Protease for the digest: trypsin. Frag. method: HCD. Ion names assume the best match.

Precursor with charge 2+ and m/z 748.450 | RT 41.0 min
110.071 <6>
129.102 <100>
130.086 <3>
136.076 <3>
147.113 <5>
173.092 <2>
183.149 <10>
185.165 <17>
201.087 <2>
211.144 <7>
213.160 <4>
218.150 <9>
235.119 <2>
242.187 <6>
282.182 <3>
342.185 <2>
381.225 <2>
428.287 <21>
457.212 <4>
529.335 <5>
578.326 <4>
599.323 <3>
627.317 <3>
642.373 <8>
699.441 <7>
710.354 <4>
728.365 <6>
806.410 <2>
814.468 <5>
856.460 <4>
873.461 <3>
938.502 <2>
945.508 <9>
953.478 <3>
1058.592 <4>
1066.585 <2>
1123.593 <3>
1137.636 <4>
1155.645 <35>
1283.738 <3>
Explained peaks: y1 = 147.113; y2 = 218.150; y4 = 428.287; y5 = 529.335; y7 = 699.441; y8 = 814.468; y9 = 945.508; y10 = 1058.592; y11 = 1155.645; y11++ = 578.326; y12 = 1283.738; y12++ = 642.373; b2 = 213.160; y1-H2O = 129.102; y1-NH3 = 130.086; y11-H2O = 1137.636; a2 = 185.165; internal-PI-CO = 183.149; internal-PI = 211.144; internal-IK = 242.187; internal-PIA = 282.182; internal-PIM = 342.185; internal-PIMD = 457.212; internal-PIMDGL = 627.317
ID: VIKPIMDGLTPIAK (prob. 99%)
Mods: none
Elemental formula: C69H122N16O18S
Monoisotopic mass: 1494.8844 Da
Precursor neutral mass: 1494.885 Da
Residues whose order the peaks leave open: V1-I2, G8-L9, P11-I12